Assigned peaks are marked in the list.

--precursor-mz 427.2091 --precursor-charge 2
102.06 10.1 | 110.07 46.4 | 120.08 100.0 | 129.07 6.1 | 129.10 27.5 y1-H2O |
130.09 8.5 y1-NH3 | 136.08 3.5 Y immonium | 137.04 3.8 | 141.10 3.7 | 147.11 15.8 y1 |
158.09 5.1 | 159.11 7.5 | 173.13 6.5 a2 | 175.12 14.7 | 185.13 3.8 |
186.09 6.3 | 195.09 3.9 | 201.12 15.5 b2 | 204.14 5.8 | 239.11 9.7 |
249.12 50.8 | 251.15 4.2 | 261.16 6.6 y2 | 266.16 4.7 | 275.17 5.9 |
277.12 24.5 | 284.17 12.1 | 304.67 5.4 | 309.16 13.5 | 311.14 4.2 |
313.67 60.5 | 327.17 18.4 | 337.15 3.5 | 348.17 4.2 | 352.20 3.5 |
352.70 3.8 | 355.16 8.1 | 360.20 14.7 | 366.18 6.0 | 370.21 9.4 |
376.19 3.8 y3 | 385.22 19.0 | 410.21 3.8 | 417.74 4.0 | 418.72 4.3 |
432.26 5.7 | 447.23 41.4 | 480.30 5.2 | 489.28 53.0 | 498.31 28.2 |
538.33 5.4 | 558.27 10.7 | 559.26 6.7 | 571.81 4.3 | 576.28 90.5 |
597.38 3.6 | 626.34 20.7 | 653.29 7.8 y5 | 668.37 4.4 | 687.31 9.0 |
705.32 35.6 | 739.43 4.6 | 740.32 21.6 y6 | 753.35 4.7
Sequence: LSNYDNK (confidence 90%)
PTMs: none
Elemental formula: C36H56N10O14
Intensity explained: 12%
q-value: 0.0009
Order taken from the database: N3-Y4
Further peaks fit a co-eluting peptide: FEESGGAR [z=2] - y1 175.12, b2 277.12, y4 360.20, y5 447.23, y6 576.28, y7 705.32

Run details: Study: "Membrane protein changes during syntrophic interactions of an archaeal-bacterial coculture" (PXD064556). The study covers Nitratidesulfovibrio vulgaris str. Hildenborough and Methanococcus maripaludis S2. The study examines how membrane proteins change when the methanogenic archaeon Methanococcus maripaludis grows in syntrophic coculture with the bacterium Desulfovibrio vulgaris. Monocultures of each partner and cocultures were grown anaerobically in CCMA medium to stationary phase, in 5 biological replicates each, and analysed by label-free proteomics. Recorded for this sample: material: whole cells; medium: CCMA medium, anaerobic, 37 °C; time: stationary phase. Peptides were produced with trypsin as the protease. Recorded with HCD fragmentation (instrument: Orbitrap Exploris 480).